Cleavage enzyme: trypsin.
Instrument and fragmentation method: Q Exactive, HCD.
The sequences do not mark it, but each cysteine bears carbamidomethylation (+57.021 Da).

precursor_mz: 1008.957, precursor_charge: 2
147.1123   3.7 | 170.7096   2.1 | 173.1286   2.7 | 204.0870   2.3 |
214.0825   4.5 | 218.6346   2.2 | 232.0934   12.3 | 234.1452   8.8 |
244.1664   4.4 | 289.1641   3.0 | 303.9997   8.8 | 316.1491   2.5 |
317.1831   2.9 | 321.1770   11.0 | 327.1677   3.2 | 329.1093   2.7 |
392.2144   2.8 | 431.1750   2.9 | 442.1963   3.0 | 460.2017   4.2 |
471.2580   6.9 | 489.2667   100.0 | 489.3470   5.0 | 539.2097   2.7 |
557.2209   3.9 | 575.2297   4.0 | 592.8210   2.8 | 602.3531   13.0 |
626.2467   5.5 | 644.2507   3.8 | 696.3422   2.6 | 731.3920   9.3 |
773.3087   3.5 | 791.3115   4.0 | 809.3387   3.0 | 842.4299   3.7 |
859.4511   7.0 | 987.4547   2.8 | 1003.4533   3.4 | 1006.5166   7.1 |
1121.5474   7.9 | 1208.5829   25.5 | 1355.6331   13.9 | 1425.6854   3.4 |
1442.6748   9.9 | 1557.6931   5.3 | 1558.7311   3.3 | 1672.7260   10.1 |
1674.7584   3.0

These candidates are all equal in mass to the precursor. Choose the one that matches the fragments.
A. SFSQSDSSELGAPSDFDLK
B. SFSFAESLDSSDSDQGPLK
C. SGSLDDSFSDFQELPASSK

C, which is SGSLDDSFSDFQELPASSK. The b and y ion matches total 1 for A, 1 for B and 19 for C.

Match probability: 99%
Explained peaks:
  147.1123 y1
  234.1452 y2
  321.1770 y3
  392.2144 y4
  489.2667 y5
  602.3531 y6
  731.3920 y7
  859.4511 y8
  1006.5166 y9
  1121.5474 y10
  1208.5829 y11
  1355.6331 y12
  1442.6748 y13
  1557.6931 y14
  1672.7260 y15
  232.0934 b3
  460.2017 b5
  575.2297 b6
  809.3387 b8
  471.2580 y5-H2O
  842.4299 y8-NH3
  214.0825 b3-H2O
  327.1677 b4-H2O
  442.1963 b5-H2O
  557.2209 b6-H2O
  644.2507 b7-H2O
  791.3115 b8-H2O
  316.1491 internal-SLD
  431.1750 internal-SLDD